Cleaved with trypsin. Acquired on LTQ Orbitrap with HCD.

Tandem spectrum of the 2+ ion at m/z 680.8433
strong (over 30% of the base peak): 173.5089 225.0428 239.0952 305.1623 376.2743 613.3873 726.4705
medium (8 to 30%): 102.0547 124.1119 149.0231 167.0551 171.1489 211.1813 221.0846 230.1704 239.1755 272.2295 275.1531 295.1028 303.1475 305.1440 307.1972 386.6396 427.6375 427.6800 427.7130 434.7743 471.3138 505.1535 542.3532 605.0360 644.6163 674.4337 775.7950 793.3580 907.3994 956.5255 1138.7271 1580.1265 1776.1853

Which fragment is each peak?
mz,ion
471.3138,b(2)
542.3532,b(3)
613.3873,b(4)
726.4705,b(5)
956.5255,b(7)
102.0547,imm(E)
230.1704,intact tag

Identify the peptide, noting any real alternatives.
(+229.16)-LQAALDDEEAG (confident, 99%)